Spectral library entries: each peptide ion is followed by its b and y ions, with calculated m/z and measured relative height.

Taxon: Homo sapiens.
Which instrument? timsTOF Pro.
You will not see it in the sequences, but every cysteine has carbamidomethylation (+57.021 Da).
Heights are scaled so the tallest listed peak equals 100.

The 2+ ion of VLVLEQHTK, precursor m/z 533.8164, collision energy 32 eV
pic 213.160 / 68 (b2)
pic 385.219 / 25 (y3)
pic 425.312 / 40 (b4)
pic 513.278 / 27 (y4)
pic 554.355 / 21 (b5)
pic 642.321 / 56 (y5)
pic 682.413 / 30 (b6)
pic 755.405 / 100 (y6)
pic 819.472 / 21 (b7)
pic 854.473 / 42 (y7)
pic 967.557 / 24 (y8)

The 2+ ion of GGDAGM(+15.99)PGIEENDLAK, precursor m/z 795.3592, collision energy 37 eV
pic 331.234 / 100 (y3)
pic 560.304 / 64 (y5)
pic 689.346 / 62 (y6)
pic 818.389 / 69 (y7)
pic 931.473 / 38 (y8)
pic 988.495 / 50 (y9)
pic 1289.604 / 43 (y12)
pic 1443.606 / 35 (b15)

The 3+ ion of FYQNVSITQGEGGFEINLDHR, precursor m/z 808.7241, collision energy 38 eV
pic 312.178 / 41 (y2)
pic 384.212 / 9 (y6^2)
pic 427.205 / 35 (y3)
pic 439.198 / 74 (b3)
pic 540.289 / 24 (y4)
pic 553.241 / 32 (b4)
pic 579.289 / 71 (y10^2)
pic 652.309 / 82 (b5)
pic 654.332 / 78 (y5)
pic 672.321 / 70 (y12^2)
pic 736.350 / 96 (y13^2)
pic 739.341 / 29 (b6)
pic 767.416 / 100 (y6)
pic 786.874 / 45 (y14^2)
pic 843.416 / 16 (y15^2)
pic 886.932 / 55 (y16^2)
pic 896.458 / 68 (y7)
pic 936.466 / 26 (y17^2)
pic 953.473 / 26 (b8)
pic 993.487 / 45 (y18^2)
pic 1043.527 / 40 (y8)
pic 1057.517 / 58 (y19^2)
pic 1100.548 / 31 (y9)
pic 1139.048 / 32 (y20^2)
pic 1157.570 / 57 (y10)
pic 1286.612 / 58 (y11)
pic 1343.634 / 13 (y12)
pic 1381.638 / 33 (b13)
pic 1471.692 / 14 (y13)

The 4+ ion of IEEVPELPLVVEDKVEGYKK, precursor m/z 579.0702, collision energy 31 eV
pic 243.134 / 25 (b2)
pic 275.208 / 18 (y2)
pic 372.177 / 29 (b3)
pic 438.271 / 26 (y3)
pic 471.245 / 100 (b4)
pic 483.766 / 15 (y8^2)
pic 495.293 / 38 (y4)
pic 548.288 / 30 (y9^2)
pic 568.298 / 16 (b5)
pic 597.822 / 25 (y10^2)
pic 624.335 / 15 (y5)
pic 647.356 / 34 (y11^2)
pic 697.340 / 61 (b6)
pic 703.898 / 47 (y12^2)
pic 723.404 / 12 (y6)
pic 752.424 / 50 (y13^2)
pic 808.967 / 40 (y14^2)
pic 810.424 / 14 (b7)
pic 851.499 / 12 (y7)
pic 873.488 / 25 (y15^2)
pic 907.477 / 15 (b8)
pic 922.014 / 25 (y16^2)
pic 966.525 / 19 (y8)
pic 1095.568 / 25 (y9)
pic 1194.636 / 17 (y10)
pic 1293.705 / 26 (y11)
pic 1503.842 / 11 (y13)

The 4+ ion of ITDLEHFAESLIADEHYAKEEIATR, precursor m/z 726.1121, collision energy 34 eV
pic 215.139 / 40 (b2)
pic 330.166 / 53 (b3)
pic 443.250 / 33 (b4)
pic 459.256 / 34 (y8^2)
pic 460.288 / 31 (y4)
pic 572.269 / 4 (b10^2)
pic 589.330 / 26 (y5)
pic 609.317 / 41 (y10^2)
pic 673.839 / 38 (y11^2)
pic 685.354 / 7 (b12^2)
pic 709.352 / 24 (b6)
pic 718.373 / 33 (y6)
pic 731.352 / 100 (y12^2)
pic 766.871 / 37 (y13^2)
pic 778.386 / 34 (b14^2)
pic 823.413 / 87 (y14^2)
pic 846.468 / 37 (y7)
pic 856.420 / 5 (b7)
pic 879.955 / 38 (y15^2)
pic 917.505 / 25 (y8)
pic 923.471 / 14 (y16^2)
pic 987.992 / 45 (y17^2)
pic 1080.568 / 46 (y9)
pic 1097.045 / 19 (y19^2)
pic 1143.532 / 25 (b10)
pic 1221.577 / 9 (b21^2)
pic 1256.616 / 17 (b11)

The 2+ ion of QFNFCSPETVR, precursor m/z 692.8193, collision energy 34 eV
pic 375.235 / 37 (y3)
pic 390.177 / 58 (b3)
pic 504.278 / 52 (y4)
pic 601.330 / 64 (y5)
pic 688.362 / 100 (y6)
pic 697.276 / 27 (b5)
pic 848.393 / 30 (y7)
pic 995.461 / 48 (y8)
pic 1109.504 / 72 (y9)
pic 1256.573 / 37 (y10)

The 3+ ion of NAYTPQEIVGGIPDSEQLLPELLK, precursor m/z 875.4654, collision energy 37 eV
pic 260.197 / 69 (y2)
pic 349.151 / 70 (b3)
pic 373.281 / 66 (y3)
pic 450.198 / 60 (b4)
pic 502.324 / 61 (y4)
pic 547.251 / 100 (b5)
pic 599.376 / 93 (y5)
pic 675.310 / 52 (b6)
pic 691.382 / 62 (y12^2)
pic 712.460 / 66 (y6)
pic 747.924 / 61 (y13^2)
pic 804.352 / 54 (b7)
pic 804.946 / 57 (y15^2)
pic 825.544 / 57 (y7)
pic 917.436 / 51 (b8)
pic 953.603 / 68 (y8)
pic 1016.505 / 48 (b9)
pic 1073.526 / 33 (b10)
pic 1088.099 / 62 (y20^2)
pic 1130.548 / 69 (b11)
pic 1169.678 / 63 (y10)
pic 1243.632 / 54 (b12)
pic 1381.757 / 69 (y12)

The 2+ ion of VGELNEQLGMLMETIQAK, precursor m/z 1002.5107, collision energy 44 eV
pic 346.208 / 54 (y3)
pic 399.224 / 55 (b4)
pic 513.267 / 82 (b5)
pic 560.340 / 86 (y5)
pic 642.309 / 67 (b6)
pic 689.383 / 68 (y6)
pic 770.368 / 87 (b7)
pic 820.423 / 55 (y7)
pic 883.452 / 44 (b8)
pic 933.507 / 54 (y8)
pic 940.473 / 100 (b9)
pic 1064.548 / 67 (y9)
pic 1071.514 / 64 (b10)
pic 1121.569 / 59 (y10)
pic 1184.598 / 54 (b11)
pic 1362.712 / 23 (y12)
pic 1444.681 / 54 (b13)
pic 1491.755 / 43 (y13)

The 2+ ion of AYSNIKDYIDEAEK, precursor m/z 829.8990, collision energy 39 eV
pic 436.183 / 52 (b4)
pic 549.267 / 75 (b5)
pic 591.262 / 68 (y5)
pic 955.452 / 40 (b8)
pic 982.436 / 100 (y8)
pic 1110.531 / 24 (y9)
pic 1312.606 / 53 (b11)
pic 1383.643 / 89 (b12)

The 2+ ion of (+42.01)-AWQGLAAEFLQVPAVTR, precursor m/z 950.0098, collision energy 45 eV
pic 276.167 / 25 (y2)
pic 300.134 / 35 (b2)
pic 428.193 / 44 (b3)
pic 485.214 / 99 (b4)
pic 543.325 / 100 (y5)
pic 598.298 / 39 (b5)
pic 642.393 / 36 (y6)
pic 669.336 / 57 (b6)
pic 740.373 / 54 (b7)
pic 770.452 / 56 (y7)
pic 869.415 / 12 (b8)
pic 883.536 / 21 (y8)
pic 1016.484 / 36 (b9)
pic 1030.604 / 28 (y9)
pic 1129.568 / 17 (b10)
pic 1159.647 / 51 (y10)
pic 1230.684 / 20 (y11)
pic 1301.721 / 26 (y12)
pic 1356.695 / 12 (b12)
pic 1471.827 / 20 (y14)
pic 1599.885 / 7 (y15)

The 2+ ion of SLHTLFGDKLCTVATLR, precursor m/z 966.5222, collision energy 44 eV
pic 338.182 / 100 (b3)
pic 439.230 / 43 (b4)
pic 552.314 / 29 (b5)
pic 559.356 / 41 (y5)
pic 660.404 / 42 (y6)
pic 699.382 / 41 (b6)
pic 820.435 / 34 (y7)
pic 871.431 / 33 (b8)
pic 999.526 / 30 (b9)
pic 1061.614 / 16 (y9)
pic 1176.641 / 39 (y10)
pic 1233.662 / 10 (y11)
pic 1380.730 / 58 (y12)
pic 1493.814 / 36 (y13)

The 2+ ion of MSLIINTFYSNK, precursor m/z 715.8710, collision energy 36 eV
pic 332.164 / 58 (b3)
pic 445.248 / 100 (b4)
pic 511.251 / 29 (y4)
pic 658.320 / 44 (y5)
pic 759.367 / 38 (y6)
pic 773.423 / 87 (b7)
pic 873.410 / 39 (y7)
pic 986.494 / 94 (y8)
pic 1099.578 / 43 (y9)

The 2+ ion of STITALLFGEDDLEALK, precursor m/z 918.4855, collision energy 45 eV
pic 331.234 / 45 (y3)
pic 403.219 / 55 (b4)
pic 460.277 / 55 (y4)
pic 474.256 / 55 (b5)
pic 573.361 / 52 (y5)
pic 587.340 / 52 (b6)
pic 688.388 / 54 (y6)
pic 700.424 / 100 (b7)
pic 803.415 / 44 (y7)
pic 932.457 / 58 (y8)
pic 989.479 / 42 (y9)
pic 1136.547 / 73 (y10)
pic 1249.631 / 51 (y11)
pic 1534.800 / 43 (y14)